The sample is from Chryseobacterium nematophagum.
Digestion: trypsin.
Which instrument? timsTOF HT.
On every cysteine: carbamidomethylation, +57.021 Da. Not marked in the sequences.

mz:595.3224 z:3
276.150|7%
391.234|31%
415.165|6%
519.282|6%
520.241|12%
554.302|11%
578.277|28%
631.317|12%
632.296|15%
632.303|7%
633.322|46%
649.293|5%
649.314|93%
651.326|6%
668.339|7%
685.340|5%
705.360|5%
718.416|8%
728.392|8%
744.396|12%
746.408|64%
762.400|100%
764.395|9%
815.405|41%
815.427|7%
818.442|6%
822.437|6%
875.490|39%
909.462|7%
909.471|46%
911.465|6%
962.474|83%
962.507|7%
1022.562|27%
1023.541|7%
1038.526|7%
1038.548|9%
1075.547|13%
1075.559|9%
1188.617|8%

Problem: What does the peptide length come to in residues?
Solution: 15 amino acid residues.

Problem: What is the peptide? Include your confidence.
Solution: KEFDLLYLLASNTEK
How sure: firm

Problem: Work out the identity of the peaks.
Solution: b4 (520.241), y5 (578.277), b5 (633.322), y6 (649.314), a6 (718.416), b6-H2O (728.392), y7-H2O (744.396), b6 (746.408), y7 (762.400), y8 (875.490), b7 (909.471), b8 (1022.562), y9 (1038.548)
Further peaks fit a co-eluting peptide: ILFFNYPFK [z=2] - y3 (391.234), y5 (668.339), y6 (815.405), y7 (962.474), y8 (1075.559)